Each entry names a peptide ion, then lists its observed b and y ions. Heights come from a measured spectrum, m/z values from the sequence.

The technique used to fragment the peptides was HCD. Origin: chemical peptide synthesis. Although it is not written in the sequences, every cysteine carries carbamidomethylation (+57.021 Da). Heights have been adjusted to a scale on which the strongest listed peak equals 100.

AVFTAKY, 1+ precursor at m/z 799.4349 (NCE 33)
171.113 45 b2
182.081 3 y1
310.176 100 y2
318.181 48 b3
381.213 38 y3
419.229 53 b4
482.261 32 y4
490.266 15 b5
618.361 5 b6
629.329 27 y5
728.398 3 y6

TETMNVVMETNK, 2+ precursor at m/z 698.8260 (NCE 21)
147.113 4 y1
231.098 72 b2
261.156 9 y2
332.145 29 b3
362.203 20 y3
463.186 9 b4
467.737 1 y8++
491.246 24 y4
577.229 10 b5
583.781 34 y10++
622.286 51 y5
648.302 8 y11++
676.297 31 b6
721.355 100 y6
775.365 15 b7
820.423 25 y7
906.406 7 b8
934.466 58 y8
1035.448 6 b9
1065.507 34 y9
1136.496 2 b10
1166.554 92 y10

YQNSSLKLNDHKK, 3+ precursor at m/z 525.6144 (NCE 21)
147.113 2 y1
292.129 28 b2
406.172 2 b3
412.267 5 y3
541.819 3 y9++
582.288 5 b10++
585.336 12 y10++
642.357 100 y11++
706.386 15 y12++
714.865 5 b12++

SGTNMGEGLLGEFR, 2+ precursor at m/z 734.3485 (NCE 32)
145.061 5 b2
175.119 9 y1
246.108 5 b3
322.187 22 y2
360.151 8 b4
451.230 4 y3
491.192 8 b5
508.251 30 y4
548.213 2 b6
554.776 1 y10++
621.336 29 y5
734.420 18 y6
791.441 53 y7
847.361 1 b9
920.484 20 y8
977.505 100 y9
1108.546 26 y10
1222.589 9 y11

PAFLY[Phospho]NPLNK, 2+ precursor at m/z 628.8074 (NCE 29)
147.113 41 y1
169.097 70 b2
261.156 39 y2
316.166 50 b3
471.293 36 y4
544.762 31 y8++
585.336 15 y5
672.279 9 b5
786.322 33 b6
828.365 53 y6
941.449 59 y7
996.459 24 b8
1088.518 100 y8
1159.555 62 y9

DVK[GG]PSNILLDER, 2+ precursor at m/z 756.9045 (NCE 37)
175.119 8 y1
215.103 2 b2
304.162 35 y2
419.188 4 y3
457.241 23 b3
528.788 1 y9++
532.273 4 y4
645.357 7 y5
649.857 2 y10++
758.441 3 y6
872.484 5 y7
959.516 10 y8
1056.568 100 y9
1298.706 2 y10

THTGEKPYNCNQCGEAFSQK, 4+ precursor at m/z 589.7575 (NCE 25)
147.113 8 y1
239.114 22 b2
275.171 11 y2
290.658 7 y5++
327.664 7 b6++
362.203 30 y3
383.690 8 y7++
397.183 6 b4
434.856 27 b11+++
463.705 14 y8++
477.542 53 b12+++
509.272 45 y4
514.743 16 b9++
530.886 14 b13+++
580.309 94 y5
592.907 10 b15+++
594.759 21 b10++
616.586 8 b16+++
651.780 39 b11++
709.352 26 y6
715.810 77 b12++
766.373 100 y7
795.825 17 b13++
824.336 21 b14++
888.857 28 b15++
924.375 17 b16++
926.404 41 y8

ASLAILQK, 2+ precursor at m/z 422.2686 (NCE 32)
147.113 16 y1
159.076 29 b2
272.160 21 b3
275.171 36 y2
343.198 8 b4
343.234 2 y6++
388.255 56 y3
456.282 1 b5
501.340 46 y4
572.377 100 y5
685.461 33 y6
772.493 15 y7

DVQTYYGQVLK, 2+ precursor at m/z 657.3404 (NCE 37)
147.113 71 y1
215.103 68 b2
260.197 68 y2
343.161 25 b3
359.265 39 y3
444.209 18 b4
487.324 11 y4
544.345 100 y5
707.409 89 y6
870.472 46 y7
971.520 46 y8
1099.578 11 y9

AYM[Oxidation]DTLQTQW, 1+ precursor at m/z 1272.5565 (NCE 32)
205.097 7 y1
235.108 21 b2
333.156 18 y2
382.143 42 b3
434.203 12 y3
497.170 53 b4
598.218 100 b5
711.302 39 b6
839.360 14 b7
940.408 9 b8

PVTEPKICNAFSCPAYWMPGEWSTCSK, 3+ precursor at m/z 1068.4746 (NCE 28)
147.113 2 y1
197.128 10 b2
234.145 2 y2
298.176 5 b3
394.175 4 y3
427.219 12 b4
495.223 7 y4
524.271 2 b5
526.229 9 y9++
555.784 4 b10++
582.255 14 y5
591.750 2 y10++
629.318 3 b11++
652.366 3 b6
672.834 3 b12++
752.850 4 b13++
765.451 2 b7
768.334 12 y6
836.895 7 b15++
850.366 4 y14++
897.377 4 y7
918.426 7 b16++
925.481 2 b8
954.399 8 y8
1011.466 3 b17++
1039.524 4 b9
1051.451 100 y9
1076.986 1 b18++
1110.561 5 b10
1182.492 24 y10
1257.630 6 b11
1344.662 6 b12
1368.571 16 y11
1504.692 7 b13
1531.634 5 y12
1699.724 6 y14

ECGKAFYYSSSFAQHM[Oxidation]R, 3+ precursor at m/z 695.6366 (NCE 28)
175.119 32 y1
230.110 16 y3++
290.081 37 b2
294.140 5 y4++
322.154 32 y2
329.658 26 y5++
347.102 5 b3
403.192 32 y6++
428.687 5 b7++
446.708 37 y7++
459.213 58 y3
475.197 5 b4
490.224 37 y8++
510.218 16 b8++
533.740 32 y9++
546.234 16 b5
587.272 68 y4
615.272 37 y10++
658.309 100 y5
693.302 21 b6
696.804 37 y11++
770.338 26 y12++
805.377 47 y6
805.856 53 y13++
869.904 11 y14++
892.409 47 y7
898.415 53 y15++
979.441 42 y8
1019.429 16 b8
1066.474 37 y9
1106.461 5 b9
1229.537 11 y10
1280.525 11 b11

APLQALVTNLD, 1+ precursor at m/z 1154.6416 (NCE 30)
169.097 7 b2
282.181 11 b3
410.240 100 b4
481.277 57 b5
594.361 73 b6
693.429 46 b7
794.477 6 b8
908.520 10 b9
1021.604 10 b10